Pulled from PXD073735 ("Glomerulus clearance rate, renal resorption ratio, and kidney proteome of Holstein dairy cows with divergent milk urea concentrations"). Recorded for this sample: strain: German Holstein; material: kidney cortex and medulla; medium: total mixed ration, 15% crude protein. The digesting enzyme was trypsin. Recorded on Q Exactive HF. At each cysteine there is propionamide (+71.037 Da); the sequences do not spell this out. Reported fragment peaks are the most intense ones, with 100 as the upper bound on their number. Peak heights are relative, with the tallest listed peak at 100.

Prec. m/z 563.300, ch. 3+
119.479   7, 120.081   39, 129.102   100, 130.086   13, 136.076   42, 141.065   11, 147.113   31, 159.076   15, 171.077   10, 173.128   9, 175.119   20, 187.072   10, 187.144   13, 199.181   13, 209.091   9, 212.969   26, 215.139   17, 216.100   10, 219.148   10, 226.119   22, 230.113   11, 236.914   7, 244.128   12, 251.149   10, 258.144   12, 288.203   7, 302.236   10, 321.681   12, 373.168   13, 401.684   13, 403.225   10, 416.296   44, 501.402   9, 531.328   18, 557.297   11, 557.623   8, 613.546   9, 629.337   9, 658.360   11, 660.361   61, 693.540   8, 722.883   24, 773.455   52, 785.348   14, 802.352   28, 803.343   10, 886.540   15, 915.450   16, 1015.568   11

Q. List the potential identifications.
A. DKEATQELIEDLRK
Confidence: 99%
Competing matches: none

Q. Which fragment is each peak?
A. [(129.102, "y1-H2O"), (130.086, "y1-NH3"), (147.113, "y1"), (226.119, "b2-H2O"), (230.113, "internal-TQ"), (244.128, "b2"), (258.144, "internal-KE"), (321.681, "y5-H2O++"), (373.168, "b3"), (401.684, "b7++"), (416.296, "y3"), (531.328, "y4"), (557.297, "prec-H2O+++"), (557.623, "prec-NH3+++"), (658.360, "y11++"), (660.361, "y5"), (722.883, "y12++"), (773.455, "y6"), (802.352, "b7"), (886.540, "y7"), (915.450, "b8"), (1015.568, "y8")]

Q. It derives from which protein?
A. Rab11 family-interacting protein 3 (RAB11FIP3, A0A3Q1LHY8), residues 599 to 612.

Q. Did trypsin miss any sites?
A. The sequence shows 2: after K2 and R13.